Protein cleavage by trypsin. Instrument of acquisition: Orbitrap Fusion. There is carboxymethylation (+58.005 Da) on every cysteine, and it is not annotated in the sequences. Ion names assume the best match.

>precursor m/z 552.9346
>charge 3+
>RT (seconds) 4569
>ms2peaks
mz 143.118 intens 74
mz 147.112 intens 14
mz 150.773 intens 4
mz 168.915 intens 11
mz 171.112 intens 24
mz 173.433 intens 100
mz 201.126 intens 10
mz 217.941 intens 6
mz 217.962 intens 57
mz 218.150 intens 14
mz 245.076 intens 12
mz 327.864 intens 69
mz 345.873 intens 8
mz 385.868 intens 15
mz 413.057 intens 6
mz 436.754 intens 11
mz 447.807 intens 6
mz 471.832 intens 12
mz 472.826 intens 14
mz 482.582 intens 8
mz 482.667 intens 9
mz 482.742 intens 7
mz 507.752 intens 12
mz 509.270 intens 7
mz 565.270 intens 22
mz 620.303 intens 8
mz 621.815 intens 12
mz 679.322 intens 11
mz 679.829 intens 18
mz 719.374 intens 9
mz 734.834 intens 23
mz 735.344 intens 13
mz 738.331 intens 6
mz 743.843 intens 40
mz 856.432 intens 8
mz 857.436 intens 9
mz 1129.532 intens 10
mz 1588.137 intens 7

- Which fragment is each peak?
  y1 147.112; y2 218.150; y5 620.303; y6 719.374; y7 856.432; y9(2+) 507.752; y10 1129.532; y10(2+) 565.270; y11(2+) 621.815; y12(2+) 679.322; y13(2+) 743.843; b2 171.112; y2-NH3 201.126; y13-H2O(2+) 734.834; a2 143.118; int ED 245.076; y12(2+)+i 679.829; y7+i 857.436

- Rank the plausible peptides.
  1. AVEDIDGTHVCQLAK 0.99

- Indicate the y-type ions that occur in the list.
  y1, y2, y5, y6, y7, y9, y10, y11, y12 and y13.